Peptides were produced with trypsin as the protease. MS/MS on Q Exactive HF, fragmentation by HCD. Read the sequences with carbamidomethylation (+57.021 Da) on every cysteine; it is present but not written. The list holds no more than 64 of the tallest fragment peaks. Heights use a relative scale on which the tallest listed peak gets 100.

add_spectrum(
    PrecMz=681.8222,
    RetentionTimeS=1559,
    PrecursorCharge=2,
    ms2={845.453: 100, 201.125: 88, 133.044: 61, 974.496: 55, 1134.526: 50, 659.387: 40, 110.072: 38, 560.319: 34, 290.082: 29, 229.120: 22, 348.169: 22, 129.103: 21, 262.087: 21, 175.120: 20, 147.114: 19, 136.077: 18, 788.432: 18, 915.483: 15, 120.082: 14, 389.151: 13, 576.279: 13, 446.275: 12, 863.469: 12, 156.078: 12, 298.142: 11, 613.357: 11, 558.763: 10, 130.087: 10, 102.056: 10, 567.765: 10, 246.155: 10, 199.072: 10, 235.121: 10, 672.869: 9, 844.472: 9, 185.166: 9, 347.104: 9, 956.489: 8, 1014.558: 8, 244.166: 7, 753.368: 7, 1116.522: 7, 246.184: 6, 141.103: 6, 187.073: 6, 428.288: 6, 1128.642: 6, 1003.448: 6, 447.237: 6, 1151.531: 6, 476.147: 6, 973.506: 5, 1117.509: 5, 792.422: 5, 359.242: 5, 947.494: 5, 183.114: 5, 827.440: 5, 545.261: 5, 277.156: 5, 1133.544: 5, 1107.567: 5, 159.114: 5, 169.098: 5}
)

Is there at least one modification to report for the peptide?
Yes - deamidation on Q6.

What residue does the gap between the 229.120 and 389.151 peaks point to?
The peaks are 160.031 apart, matching cysteine (C) with carbamidomethylation with residue mass 160.031.

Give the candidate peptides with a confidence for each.
  DICEGQ[+0.9840]VNSLAR - 0.99

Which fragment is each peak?
E immonium = 102.056 | C(cam) immonium = 133.044 | y1 = 175.120 | int EG = 187.073 | a2 = 201.125 | b2 = 229.120 | y2 = 246.155 | int CE-CO = 262.087 | int CE = 290.082 | int CEG = 347.104 | y3 = 359.242 | b3 = 389.151 | y4 = 446.275 | int CEGQ[+0.9840] = 476.147 | y10-H2O++ = 558.763 | y5 = 560.319 | y10++ = 567.765 | y6 = 659.387 | y7 = 788.432 | y8-H2O = 827.440 | y8 = 845.453 | y9-H2O = 956.489 | y9 = 974.496 | y10-H2O = 1116.522 | y10-NH3 = 1117.509 | y10 = 1134.526

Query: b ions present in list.
b2 and b3.

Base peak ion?
m/z 845.453 = y8; the last 8 residues (GQVNSLAR), charge 1+.

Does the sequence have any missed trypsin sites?
No missed cleavages.